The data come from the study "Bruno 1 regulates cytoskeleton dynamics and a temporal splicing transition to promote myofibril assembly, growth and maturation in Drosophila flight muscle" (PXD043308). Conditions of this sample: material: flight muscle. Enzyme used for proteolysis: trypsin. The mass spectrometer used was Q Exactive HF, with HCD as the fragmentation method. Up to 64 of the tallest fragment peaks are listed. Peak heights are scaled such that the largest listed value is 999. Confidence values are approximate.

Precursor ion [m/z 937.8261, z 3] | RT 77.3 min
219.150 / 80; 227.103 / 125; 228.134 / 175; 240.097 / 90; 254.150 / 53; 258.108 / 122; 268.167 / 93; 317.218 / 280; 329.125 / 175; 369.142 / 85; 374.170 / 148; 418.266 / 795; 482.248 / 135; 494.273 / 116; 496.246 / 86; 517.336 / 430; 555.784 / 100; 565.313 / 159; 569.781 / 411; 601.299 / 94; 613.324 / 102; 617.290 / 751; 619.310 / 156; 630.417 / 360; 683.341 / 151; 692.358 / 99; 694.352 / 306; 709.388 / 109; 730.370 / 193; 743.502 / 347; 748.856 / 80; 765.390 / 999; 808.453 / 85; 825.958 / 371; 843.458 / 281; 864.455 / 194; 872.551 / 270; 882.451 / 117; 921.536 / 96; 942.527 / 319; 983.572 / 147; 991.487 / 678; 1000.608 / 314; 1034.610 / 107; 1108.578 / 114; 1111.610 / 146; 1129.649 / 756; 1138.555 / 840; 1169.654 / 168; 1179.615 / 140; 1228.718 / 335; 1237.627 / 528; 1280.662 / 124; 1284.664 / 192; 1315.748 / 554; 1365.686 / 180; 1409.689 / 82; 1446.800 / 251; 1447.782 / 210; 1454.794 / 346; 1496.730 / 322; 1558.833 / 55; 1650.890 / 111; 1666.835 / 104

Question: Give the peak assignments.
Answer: internal-PE at 227.103 | internal-VQ at 228.134 | internal-EQ-H2O at 240.097 | internal-EQ at 258.108 | y3 at 317.218 | internal-PEF at 374.170 | y4 at 418.266 | b5 at 494.273 | b10^2 at 496.246 | y5 at 517.336 | b6 at 565.313 | b11^2 at 569.781 | internal-PEFVQ at 601.299 | b12^2 at 619.310 | y6 at 630.417 | b13^2 at 683.341 | b7 at 694.352 | y7 at 743.502 | b14^2 at 748.856 | b8 at 765.390 | y8 at 872.551 | y9-NH3 at 983.572 | b10 at 991.487 | y9 at 1000.608 | y10 at 1129.649 | b11 at 1138.555 | y11 at 1228.718 | b12 at 1237.627 | y23^2 at 1284.664 | y12 at 1315.748 | b13 at 1365.686 | y13 at 1446.800 | b14 at 1496.730

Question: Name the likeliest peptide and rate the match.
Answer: TAAIHAEAPEFVQMSVEQEILVTGIK
Estimated confidence: very high

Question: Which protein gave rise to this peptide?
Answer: ATP synthase subunit beta, mitochondrial (ATPsynbeta, Q05825), residues 140 to 165.